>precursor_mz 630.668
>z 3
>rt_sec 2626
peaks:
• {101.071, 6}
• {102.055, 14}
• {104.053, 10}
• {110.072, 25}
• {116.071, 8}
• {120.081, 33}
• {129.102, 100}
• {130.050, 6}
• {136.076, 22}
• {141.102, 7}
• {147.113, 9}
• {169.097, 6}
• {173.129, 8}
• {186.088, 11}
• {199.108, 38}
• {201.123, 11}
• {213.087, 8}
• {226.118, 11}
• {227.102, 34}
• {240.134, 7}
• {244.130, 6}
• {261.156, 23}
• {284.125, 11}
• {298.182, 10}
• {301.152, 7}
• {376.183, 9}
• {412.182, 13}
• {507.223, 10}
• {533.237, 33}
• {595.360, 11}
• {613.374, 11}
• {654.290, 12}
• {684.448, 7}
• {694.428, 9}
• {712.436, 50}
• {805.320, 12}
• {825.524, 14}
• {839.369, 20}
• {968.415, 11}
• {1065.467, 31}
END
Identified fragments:
ion	m/z
imm(Q)	101.071
imm(E)	102.055
imm(M)	104.053
imm(F)	120.081
y(1)-H2O	129.102
y(1)	147.113
NA internal	186.088
PE-CO internal	199.108
PE internal	227.102
y(2)-NH3	244.130
y(2)	261.156
PEG internal	284.125
b(6)-H2O++	298.182
y(3)	376.183
PEGQ internal	412.182
y(4)	507.223
y(9)++	533.237
b(6)-H2O	595.360
y(5)	654.290
b(7)-H2O	694.428
b(7)	712.436
b(8)	825.524
y(7)	839.369
y(8)	968.415
y(9)	1065.467
Peptide call: KVLNASVIPEGQFMDNK
Conf.: confident, 99%
Molecular formula: C83H136N22O26S; Monoisotopic mass: 1888.9717 Da; Matched intensity: 77%; Bonds covered: 9 of 16; Observed mass: 1888.982 Da; Residues the ladder does not order: K1-V7, G11-Q12

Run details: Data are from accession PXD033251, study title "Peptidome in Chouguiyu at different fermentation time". Sample organism: Siniperca chuatsi. Experimental condition: material: fermented fish (Chouguiyu); treatment: spontaneous fermentation; time: 8 days fermentation; extract: peptide extract (0.01 M HCl, ethanol deproteinised). No protease was used to prepare these peptides. Instrument: Q Exactive HF, HCD.